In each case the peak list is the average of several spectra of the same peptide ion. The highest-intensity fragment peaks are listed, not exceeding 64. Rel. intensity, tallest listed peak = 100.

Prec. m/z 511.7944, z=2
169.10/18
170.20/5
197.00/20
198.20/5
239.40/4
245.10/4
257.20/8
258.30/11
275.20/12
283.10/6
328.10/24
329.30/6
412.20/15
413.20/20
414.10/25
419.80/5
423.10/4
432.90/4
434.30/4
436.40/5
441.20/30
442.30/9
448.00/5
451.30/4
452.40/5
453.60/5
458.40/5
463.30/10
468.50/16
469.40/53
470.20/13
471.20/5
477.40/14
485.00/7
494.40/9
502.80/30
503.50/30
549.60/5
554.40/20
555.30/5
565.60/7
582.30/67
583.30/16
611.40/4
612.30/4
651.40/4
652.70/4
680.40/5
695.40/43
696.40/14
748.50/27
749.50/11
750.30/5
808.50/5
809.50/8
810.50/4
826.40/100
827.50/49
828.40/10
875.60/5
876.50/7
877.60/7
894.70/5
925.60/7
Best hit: PVMIIGHQK
Assignment confidence: 0.99
Elemental formula: C46H79N13O11S
Monoisotopic mass: 1021.5743 Da
Matched intensity: 71%
From protein: Acetyl-coenzyme A carboxylase carboxyl transferase subunit alpha (accA, P0ABD5)
Location: 112-120
Species: Escherichia coli
Stretches of unproven order: none
Annotation: 826.40 -> y7, 582.30 -> y5, 469.40 -> y4, 827.50 -> y7 iso1, 695.40 -> y6, 502.80 -> precursor-H2O++, 441.20 -> b4, 748.50 -> b7, 328.10 -> b3, 197.00 -> b2, 413.20 -> a4, 554.40 -> b5, 169.10 -> a2, 583.30 -> y5 iso1, 412.20 -> y3, 696.40 -> y6 iso1, 470.20 -> y4 iso1, 275.20 -> y2, 749.50 -> b7 iso1, 463.30 -> y8++, 442.30 -> b4 iso1, 257.20 -> y2-H2O, 809.50 -> y7-NH3, 876.50 -> b8, 925.60 -> y8, 555.30 -> b5 iso1, 611.40 -> b6, 810.50 -> y7-NH3 iso1

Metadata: The sample derives from Escherichia coli. The method of fragmentation was CID. Fragment m/z values are accurate only to about 0.5.